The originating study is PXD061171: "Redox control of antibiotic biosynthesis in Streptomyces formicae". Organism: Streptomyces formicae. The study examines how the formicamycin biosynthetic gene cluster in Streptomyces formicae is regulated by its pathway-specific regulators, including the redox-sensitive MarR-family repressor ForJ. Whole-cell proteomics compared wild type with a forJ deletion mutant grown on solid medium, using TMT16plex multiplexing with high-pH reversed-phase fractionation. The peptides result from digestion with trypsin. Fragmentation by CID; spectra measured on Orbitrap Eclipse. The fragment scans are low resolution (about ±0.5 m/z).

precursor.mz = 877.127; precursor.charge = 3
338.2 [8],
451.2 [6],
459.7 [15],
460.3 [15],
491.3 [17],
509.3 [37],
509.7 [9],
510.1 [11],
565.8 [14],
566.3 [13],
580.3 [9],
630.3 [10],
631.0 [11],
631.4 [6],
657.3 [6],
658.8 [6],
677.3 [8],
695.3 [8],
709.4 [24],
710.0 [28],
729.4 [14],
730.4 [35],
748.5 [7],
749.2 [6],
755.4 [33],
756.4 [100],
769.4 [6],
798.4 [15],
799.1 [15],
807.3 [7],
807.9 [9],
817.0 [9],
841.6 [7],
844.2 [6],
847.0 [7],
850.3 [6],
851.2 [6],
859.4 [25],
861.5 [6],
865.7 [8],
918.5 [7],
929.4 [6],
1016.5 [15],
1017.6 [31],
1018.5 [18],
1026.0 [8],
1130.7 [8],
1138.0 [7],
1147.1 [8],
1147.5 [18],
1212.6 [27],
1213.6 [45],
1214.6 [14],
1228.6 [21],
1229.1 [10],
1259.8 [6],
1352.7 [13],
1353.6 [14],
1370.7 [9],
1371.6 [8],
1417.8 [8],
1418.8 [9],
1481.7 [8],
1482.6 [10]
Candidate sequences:
- (tmtpro)-SVPC(cam)LGVLEGTPVSYWEIYR (99%)
Chemical formula: C115[13C]7H186N26[15N]2O34S | Explained intensity: 35% | Bonds covered: 14 of 19 | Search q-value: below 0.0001 | Protein: Lysine N-acyltransferase MbtK (KY5_5928, A0A291QHF2) | Position in protein: 127-146 | Neutral mass: 2628.359 Da
Peak identities: {"338.2": "y2", "451.2": "y3", "491.3": "b2", "580.3": "y4", "657.3": "y10²⁺", "658.8": "b10²⁺", "709.4": "b11²⁺", "730.4": "b4-H2O", "807.9": "b13²⁺", "851.2": "b14²⁺", "861.5": "b5", "918.5": "b6", "929.4": "y6", "1016.5": "y7", "1017.6": "b7", "1018.5": "b7 iso1", "1130.7": "b8", "1147.1": "b18²⁺", "1212.6": "y9", "1228.6": "b19²⁺", "1259.8": "b9", "1352.7": "y11-H2O", "1370.7": "y11", "1371.6": "y11 iso1", "1417.8": "b11", "1481.7": "y12-H2O"}